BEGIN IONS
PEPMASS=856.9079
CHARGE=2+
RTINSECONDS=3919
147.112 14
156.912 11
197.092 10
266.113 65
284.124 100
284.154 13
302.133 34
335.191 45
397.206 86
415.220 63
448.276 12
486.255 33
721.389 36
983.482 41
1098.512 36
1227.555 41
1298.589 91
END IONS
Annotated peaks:
147.112  y(1)
335.191  y(3)
448.276  y(4)
721.389  y(6)
983.482  y(8)
1098.512  y(9)
1227.555  y(10)
1298.589  y(11)
302.133  b(3)
415.220  b(4)
486.255  b(5)
197.092  b(2)-H2O
284.124  b(3)-H2O
397.206  b(4)-H2O
Interpretation: (+42.01)-ATSLAEDFDSWLSTK [99%]
Molecular formula: C76H113N17O28
Matched intensity: 88%
Residues the ladder does not order: A1-S3, F8-D9, S10-W11, S13-T14

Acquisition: Experimental condition: material: salivary glands (mature females); extract: soluble protein, trypsin digest. enzyme=trypsin. The instrument used was Q Exactive Plus.